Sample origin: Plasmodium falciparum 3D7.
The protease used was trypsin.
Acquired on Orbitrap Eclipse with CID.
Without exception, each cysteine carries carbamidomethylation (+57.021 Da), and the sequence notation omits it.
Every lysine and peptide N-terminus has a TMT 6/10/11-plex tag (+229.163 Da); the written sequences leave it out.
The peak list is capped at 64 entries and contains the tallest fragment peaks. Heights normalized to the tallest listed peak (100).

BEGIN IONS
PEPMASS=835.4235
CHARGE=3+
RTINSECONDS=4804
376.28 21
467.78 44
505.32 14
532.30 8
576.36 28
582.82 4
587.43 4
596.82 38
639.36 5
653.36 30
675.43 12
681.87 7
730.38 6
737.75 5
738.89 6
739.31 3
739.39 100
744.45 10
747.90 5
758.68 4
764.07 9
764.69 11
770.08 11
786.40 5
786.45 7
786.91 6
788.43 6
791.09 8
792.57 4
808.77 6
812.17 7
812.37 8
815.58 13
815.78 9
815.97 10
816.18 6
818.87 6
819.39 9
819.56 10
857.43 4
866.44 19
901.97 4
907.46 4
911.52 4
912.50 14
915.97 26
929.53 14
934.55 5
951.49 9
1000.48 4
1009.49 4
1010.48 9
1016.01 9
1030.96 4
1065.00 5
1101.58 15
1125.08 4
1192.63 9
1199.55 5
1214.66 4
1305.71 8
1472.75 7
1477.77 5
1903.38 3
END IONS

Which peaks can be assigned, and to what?
376.28 (y1+), 467.78 (b4++), 505.32 (y2+), 532.30 (b5++), 576.36 (y3+), 587.43 (b1+), 596.82 (b6++), 653.36 (b7++), 675.43 (y4+), 681.87 (b8++), 730.38 (b9-H2O++), 739.39 (b9++), 744.45 (y5-H3PO4+), 866.44 (b12-H3PO4++), 915.97 (b13-H3PO4++), 929.53 (y7-H3PO4+), 934.55 (b4+), 951.49 (b14-H3PO4++), 1000.48 (b14++), 1009.49 (y7-H2O+), 1010.48 (y7-NH3+), 1016.01 (b15-H3PO4++), 1065.00 (b15++), 1101.58 (y9-H3PO4+), 1192.63 (b6+), 1199.55 (y9+), 1214.66 (y10-H3PO4+), 1305.71 (b7+), 1472.75 (y12-H3PO4+), 1477.77 (b9+)

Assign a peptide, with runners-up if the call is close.
#1 KTMDEEIGDQGS(ph)VAEK (99%)

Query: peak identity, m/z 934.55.
m/z 934.55 is identified as b4+, representing the first 4 residues (KTMD), charge 1+.

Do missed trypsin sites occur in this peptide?
Number missed: 1, directly after K1.

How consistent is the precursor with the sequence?
Calc. m/z 835.4235, error 0.0 ppm.